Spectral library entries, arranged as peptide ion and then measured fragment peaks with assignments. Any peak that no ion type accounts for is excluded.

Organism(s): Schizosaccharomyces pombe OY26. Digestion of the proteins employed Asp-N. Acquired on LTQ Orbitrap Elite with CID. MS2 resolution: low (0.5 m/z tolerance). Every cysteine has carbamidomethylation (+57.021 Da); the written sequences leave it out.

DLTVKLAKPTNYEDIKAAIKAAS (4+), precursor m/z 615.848
436.83 100 y9^2
489.37 13 y5
531.48 36 y15^3
559.03 28 y11^2
560.44 25 y6
631.44 68 y7
632.44 21 y7 isotope
670.47 9 b6
678.45 32 y19^3
696.03 27 b19^3
711.57 27 y20^3
738.65 27 b20^3
745.09 62 y21^3
759.51 12 y8
794.80 56 b14^2
869.66 12 b8
915.67 10 b16^2
Conf.: confident

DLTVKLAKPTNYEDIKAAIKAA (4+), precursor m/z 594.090
393.46 52 y8^2
455.37 7 y5-H2O
544.44 25 y6
545.43 10 y6 isotope
654.02 16 y12^2
670.66 13 b6
672.61 12 y7
753.34 22 y14^2
795.39 100 b14^2
Conf.: confident

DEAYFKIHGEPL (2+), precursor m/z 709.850
229.07 44 y2
244.99 18 b2
316.14 24 b3
552.27 25 y5
587.84 27 y10^2
626.30 13 b5
652.40 23 y11^2
665.31 21 y6
793.47 40 y7
867.44 28 b7
940.52 45 y8
941.59 19 y8 isotope
1004.52 30 b8
1005.63 19 b8 isotope
1103.61 15 y9
1190.57 100 b10
1191.58 51 b10 isotope
Conf.: confident

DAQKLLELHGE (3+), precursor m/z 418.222
158.98 16 a2
187.03 13 b2
315.09 3 b3
342.16 4 y3
349.14 11 y6^2
380.00 14 y10^3
455.25 21 y4
469.82 25 y8^2
525.19 69 b9^2
533.95 100 y9^2
556.33 14 b5
557.29 3 b5 isotope
584.18 46 y5
585.37 9 y5 isotope
669.35 5 b6
697.34 8 y6
Conf.: confident